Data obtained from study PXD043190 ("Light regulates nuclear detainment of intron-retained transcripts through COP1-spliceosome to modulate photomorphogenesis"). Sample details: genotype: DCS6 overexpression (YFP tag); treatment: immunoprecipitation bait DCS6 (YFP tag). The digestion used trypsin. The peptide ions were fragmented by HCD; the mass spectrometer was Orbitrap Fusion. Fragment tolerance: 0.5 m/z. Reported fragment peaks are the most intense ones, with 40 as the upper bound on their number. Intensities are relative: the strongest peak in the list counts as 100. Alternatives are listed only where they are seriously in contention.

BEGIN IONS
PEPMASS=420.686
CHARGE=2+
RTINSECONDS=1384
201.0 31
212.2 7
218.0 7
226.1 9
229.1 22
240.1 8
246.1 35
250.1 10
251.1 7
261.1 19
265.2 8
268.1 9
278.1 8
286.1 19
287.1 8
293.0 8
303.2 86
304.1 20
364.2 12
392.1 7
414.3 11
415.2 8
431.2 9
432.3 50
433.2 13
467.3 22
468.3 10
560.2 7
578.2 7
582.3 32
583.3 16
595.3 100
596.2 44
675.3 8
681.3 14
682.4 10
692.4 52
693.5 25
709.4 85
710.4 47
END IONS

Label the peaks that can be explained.
218.0 = a(2), 229.1 = b(2)-NH3 or y(2)-NH3, 246.1 = b(2) or y(2), 286.1 = y(3)-NH3, 303.2 = y(3), 392.1 = b(3)-NH3, 432.3 = y(4), 433.2 = y(4) iso1, 595.3 = y(5), 596.2 = y(5) iso1, 709.4 = y(6), 710.4 = y(6) iso1

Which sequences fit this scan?
MNYEGAR
Reliability: near certain

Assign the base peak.
Peak at m/z 595.3, assigned y(5): the last 5 residues (YEGAR), charge 1+.

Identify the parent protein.
Protein PLASTID MOVEMENT IMPAIRED 1 (PMI1, Q9C8E6), residues 251 to 257 (not unique: other genes encoding it, 2).

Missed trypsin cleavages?
No.

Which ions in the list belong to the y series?
y3, y4, y5 and y6.